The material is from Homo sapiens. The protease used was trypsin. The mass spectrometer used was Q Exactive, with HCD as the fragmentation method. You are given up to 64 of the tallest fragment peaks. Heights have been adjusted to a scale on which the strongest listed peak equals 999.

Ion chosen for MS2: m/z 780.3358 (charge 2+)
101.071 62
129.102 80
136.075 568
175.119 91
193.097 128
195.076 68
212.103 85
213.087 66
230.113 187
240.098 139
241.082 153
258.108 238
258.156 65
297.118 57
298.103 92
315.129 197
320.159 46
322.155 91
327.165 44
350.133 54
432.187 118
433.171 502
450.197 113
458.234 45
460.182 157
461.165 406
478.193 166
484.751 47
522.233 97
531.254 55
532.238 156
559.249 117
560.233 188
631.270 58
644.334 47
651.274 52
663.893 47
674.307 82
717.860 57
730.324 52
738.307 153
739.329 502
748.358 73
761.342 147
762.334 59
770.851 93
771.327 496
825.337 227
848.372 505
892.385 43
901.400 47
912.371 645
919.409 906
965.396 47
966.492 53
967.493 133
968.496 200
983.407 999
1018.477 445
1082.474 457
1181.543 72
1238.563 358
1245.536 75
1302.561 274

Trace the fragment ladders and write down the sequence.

The 2+ precursor ion, m/z 780.3358, has neutral mass 1558.657 Da.

y-ion ladder, read starting at the C-terminus, from H2O plus a proton (19.018):
y1 175.119: +156.101 = R
y2 322.155: +147.036 = M(+15.99)
y4 522.233: +200.078 = a mass that would fit A + E
y5 651.274: +129.041 = E
y6 738.307: +87.033 = S
y7 825.337: +87.030 = S
y8 912.371: +87.034 = S
y9 983.407: +71.036 = A
y10 1082.474: +99.067 = V
y11 1245.536: +163.062 = Y
y12 1302.561: +57.025 = G
The gap from the last y ion to the whole peptide (MH+) is 257.10, which corresponds to a mass that would fit A + W, or C(+57.02) + P, or E + Q

b ladder, read from the N-terminal end, beginning with a proton (1.007):
b2 258.108: +257.101 = a mass that would fit A + W, or C(+57.02) + P, or E + Q
b3 315.129: +57.021 = G
b4 478.193: +163.064 = Y

From these steps alone: <gap 257.101>GYVASSSE<gap 200.078>M(+15.99)R.

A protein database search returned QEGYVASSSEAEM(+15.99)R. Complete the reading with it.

QE accounts for the 257.101 gap (calc. 257.101).
AE accounts for the 200.078 gap (calc. 200.080).
The whole peptide comes to 1558.657 Da, against 1558.657 measured.

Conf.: confident, 99%
Annotation: y1 = 175.119, y2 = 322.155, y4 = 522.233, y5 = 651.274, y6 = 738.307, y7 = 825.337, y8 = 912.371, y9 = 983.407, y10 = 1082.474, y11 = 1245.536, y12 = 1302.561, b2 = 258.108, b3 = 315.129, b4 = 478.193, y2-CH4SO = 258.156, y4-CH4SO = 458.234, y6-CH4SO = 674.307, y7-CH4SO = 761.342, y8-CH4SO = 848.372, y9-CH4SO = 919.409, y9-H2O = 965.396, y10-CH4SO = 1018.477, y11-CH4SO = 1181.543, y12-CH4SO = 1238.563, b2-H2O = 240.098, b2-NH3 = 241.082, b3-H2O = 297.118, b3-NH3 = 298.103, b4-H2O = 460.182, b4-NH3 = 461.165, b5-H2O = 559.249, b5-NH3 = 560.233, b6-NH3 = 631.270, a1 = 101.071, a2 = 230.113, a4 = 450.197, precursor-H2O++ = 771.327, internal-GYV = 320.159, internal-EGY = 350.133, Y immonium = 136.075